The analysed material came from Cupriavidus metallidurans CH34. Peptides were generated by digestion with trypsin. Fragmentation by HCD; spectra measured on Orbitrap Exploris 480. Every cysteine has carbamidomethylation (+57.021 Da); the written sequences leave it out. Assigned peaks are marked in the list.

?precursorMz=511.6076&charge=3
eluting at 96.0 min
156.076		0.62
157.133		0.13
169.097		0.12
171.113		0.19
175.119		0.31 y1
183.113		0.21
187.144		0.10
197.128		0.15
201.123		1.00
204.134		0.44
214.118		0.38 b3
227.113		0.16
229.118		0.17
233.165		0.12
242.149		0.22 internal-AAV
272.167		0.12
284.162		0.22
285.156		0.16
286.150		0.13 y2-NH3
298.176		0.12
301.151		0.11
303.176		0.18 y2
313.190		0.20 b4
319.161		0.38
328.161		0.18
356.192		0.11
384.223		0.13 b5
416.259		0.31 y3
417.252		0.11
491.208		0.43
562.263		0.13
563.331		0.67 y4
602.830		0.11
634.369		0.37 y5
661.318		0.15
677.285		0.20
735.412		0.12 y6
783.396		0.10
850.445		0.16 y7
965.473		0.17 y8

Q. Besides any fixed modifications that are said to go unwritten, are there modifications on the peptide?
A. No, none.

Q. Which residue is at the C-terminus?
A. Arginine, symbol R.

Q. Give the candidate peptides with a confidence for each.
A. AAAVAALDDTAFLQR [99%]